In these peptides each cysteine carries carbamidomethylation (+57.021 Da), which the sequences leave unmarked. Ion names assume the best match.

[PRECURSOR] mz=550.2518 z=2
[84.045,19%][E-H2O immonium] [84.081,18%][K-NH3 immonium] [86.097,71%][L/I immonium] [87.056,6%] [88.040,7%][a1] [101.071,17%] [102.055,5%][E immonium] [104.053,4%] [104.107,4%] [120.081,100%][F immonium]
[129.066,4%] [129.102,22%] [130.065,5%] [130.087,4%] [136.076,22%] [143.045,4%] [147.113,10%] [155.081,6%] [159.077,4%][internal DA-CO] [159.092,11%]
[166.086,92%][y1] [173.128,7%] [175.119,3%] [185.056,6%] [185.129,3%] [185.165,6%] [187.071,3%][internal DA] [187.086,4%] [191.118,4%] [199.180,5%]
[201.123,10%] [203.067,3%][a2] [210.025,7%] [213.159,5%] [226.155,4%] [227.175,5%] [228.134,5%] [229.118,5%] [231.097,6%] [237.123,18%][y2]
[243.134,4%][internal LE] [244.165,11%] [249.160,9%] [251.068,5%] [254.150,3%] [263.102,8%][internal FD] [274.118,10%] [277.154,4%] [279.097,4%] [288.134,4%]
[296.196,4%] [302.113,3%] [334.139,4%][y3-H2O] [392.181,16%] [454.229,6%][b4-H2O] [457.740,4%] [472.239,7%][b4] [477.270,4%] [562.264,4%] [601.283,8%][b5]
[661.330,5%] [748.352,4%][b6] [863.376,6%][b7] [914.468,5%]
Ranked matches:
1. DDKLEFDAF (98%)
PTMs: none
Formula: C50H70N10O18
Error: +1.9 ppm
Matched intensity: 57%
Cleavages seen: 5 of 8
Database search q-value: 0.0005
Order taken from the database: D1-L4

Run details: The sample was prepared from Porites lobata. Cleaved with trypsin. Setup: Q Exactive, HCD.